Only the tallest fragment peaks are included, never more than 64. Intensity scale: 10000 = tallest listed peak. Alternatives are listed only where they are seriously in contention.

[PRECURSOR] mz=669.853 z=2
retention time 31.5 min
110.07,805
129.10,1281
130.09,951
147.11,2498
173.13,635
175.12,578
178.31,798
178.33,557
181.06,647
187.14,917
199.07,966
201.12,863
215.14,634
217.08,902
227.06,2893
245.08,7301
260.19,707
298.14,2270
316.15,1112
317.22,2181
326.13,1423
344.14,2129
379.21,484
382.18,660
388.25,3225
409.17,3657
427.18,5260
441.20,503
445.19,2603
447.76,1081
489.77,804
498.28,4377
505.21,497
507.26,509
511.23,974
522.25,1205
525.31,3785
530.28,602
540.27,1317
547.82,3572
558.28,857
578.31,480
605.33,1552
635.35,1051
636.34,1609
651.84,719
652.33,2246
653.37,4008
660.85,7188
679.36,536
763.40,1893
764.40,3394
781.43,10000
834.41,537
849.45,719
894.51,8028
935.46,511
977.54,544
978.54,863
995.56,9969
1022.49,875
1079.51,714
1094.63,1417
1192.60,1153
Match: EDVTLQQHAGLK (99%)
Modified residues: none; Explained intensity: 81%; Bonds covered: 11 of 11; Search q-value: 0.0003; Precursor neutral mass: 1337.691 Da; Order taken from the database: none
Matched peaks:
ion	m/z
imm(H)	110.07
y1-18	129.10
y1-17	130.09
y1	147.11
int. VT-28	173.13
int. TL-28	187.14
int. VT	201.12
int. TL	215.14
a2	217.08
b2-18	227.06
b2	245.08
y2	260.19
a3	316.15
y3	317.22
b3-18	326.13
b3	344.14
int. HAGL	379.21
y4	388.25
b4-18	427.18
b4	445.19
y8(2+)	447.76
y9-17(2+)	489.77
y9(2+)	498.28
int. LQQH	507.26
y5	525.31
y10(2+)	547.82
b5	558.28
y11(2+)	605.33
y6-17	636.34
y6	653.37
precursor-18(2+)	660.85
y7-17	764.40
y7	781.43
y8	894.51
y9-18	977.54
y9-17	978.54
y9	995.56
b9	1022.49
b10	1079.51
y10	1094.63
b11	1192.60

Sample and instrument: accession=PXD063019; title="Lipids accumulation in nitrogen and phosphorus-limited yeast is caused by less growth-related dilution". Species listed for the study: Yarrowia lipolytica and Rhodotorula toruloides. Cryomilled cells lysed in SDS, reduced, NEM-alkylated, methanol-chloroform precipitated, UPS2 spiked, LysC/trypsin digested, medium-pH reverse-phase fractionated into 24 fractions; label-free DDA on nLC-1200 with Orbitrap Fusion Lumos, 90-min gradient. Conditions of this sample: strain: IFO0880; material: cells; method: label-free data-dependent acquisition, Orbitrap Fusion Lumos. Digestion of the proteins employed trypsin. These are HCD spectra.